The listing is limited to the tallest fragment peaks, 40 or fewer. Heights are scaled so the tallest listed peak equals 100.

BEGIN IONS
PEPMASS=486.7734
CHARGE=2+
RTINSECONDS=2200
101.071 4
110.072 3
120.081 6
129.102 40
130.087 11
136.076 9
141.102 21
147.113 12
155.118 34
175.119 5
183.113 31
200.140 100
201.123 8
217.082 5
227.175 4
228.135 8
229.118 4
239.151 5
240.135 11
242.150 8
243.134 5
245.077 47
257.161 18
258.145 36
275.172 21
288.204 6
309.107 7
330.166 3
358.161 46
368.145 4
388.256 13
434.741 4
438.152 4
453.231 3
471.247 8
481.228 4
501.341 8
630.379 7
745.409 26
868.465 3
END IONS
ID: NIDELIQK [0.99]
Modifications: none | Precursor error: +3.6 ppm | Matched intensity: 73% | Cleavages seen: 6 of 7 | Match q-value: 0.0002 | From protein: Lipoprotein (TPE_1955, S6A8U3) | Measured neutral mass: 971.532 Da | Residues the ladder does not order: N1-I2
Annotated peaks: y1 = 147.113 | y2 = 275.172 | y3 = 388.256 | y4 = 501.341 | y5 = 630.379 | y6 = 745.409 | b2 = 228.135 | y1-H2O = 129.102 | y1-NH3 = 130.087 | y2-H2O = 257.161 | y2-NH3 = 258.145 | a2 = 200.140 | ID-CO internal = 201.123 | DE-CO internal = 217.082 | LI internal = 227.175 | ID internal = 229.118 | IQ internal = 242.150 | EL internal = 243.134 | DE internal = 245.077 | IDE internal = 358.161 | IDEL internal = 471.247 | imm Q = 101.071

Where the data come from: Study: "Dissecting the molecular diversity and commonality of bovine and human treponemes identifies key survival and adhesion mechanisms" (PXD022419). Sample conditions: organism: Treponema pedis; material: cell pellet. Proteolysis: trypsin. The spectra were recorded on Q Exactive.